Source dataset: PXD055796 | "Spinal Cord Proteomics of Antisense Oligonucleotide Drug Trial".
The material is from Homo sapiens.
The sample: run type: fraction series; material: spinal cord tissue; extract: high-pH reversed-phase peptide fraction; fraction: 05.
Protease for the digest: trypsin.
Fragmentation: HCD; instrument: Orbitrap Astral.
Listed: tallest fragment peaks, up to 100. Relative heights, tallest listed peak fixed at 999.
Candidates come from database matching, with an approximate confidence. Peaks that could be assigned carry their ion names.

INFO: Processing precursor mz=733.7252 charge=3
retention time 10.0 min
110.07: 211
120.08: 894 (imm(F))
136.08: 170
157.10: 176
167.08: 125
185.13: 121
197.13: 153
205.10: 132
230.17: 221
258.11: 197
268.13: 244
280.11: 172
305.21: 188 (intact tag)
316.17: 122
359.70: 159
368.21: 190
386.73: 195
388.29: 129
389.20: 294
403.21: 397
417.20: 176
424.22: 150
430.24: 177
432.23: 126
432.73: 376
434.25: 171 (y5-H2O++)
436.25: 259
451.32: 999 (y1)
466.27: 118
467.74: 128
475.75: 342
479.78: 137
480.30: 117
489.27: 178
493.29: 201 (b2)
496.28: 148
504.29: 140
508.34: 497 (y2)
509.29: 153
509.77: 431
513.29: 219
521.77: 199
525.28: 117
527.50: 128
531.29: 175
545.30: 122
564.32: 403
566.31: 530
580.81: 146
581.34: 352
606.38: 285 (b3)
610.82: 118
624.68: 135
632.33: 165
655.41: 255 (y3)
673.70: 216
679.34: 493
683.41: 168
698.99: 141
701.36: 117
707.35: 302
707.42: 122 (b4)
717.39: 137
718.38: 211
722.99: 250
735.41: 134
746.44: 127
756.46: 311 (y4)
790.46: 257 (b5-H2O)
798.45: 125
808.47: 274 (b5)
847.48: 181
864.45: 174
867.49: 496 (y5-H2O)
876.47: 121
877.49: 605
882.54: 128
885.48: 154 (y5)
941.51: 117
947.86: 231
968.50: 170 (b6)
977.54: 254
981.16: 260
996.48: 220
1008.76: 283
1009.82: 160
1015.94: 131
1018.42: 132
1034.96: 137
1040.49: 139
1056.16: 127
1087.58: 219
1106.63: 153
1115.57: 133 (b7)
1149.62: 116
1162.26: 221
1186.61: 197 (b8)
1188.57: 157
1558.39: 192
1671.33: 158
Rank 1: [TMTpro]-TSLTTC[Carbamidomethyl]FAQETFGK[TMTpro]
Match confidence: very strong
Next best: -
Modifications: a TMTpro tag on the N-terminus, carbamidomethylation on C6 and a TMTpro tag on K14 | Bonds covered: 12 of 13 | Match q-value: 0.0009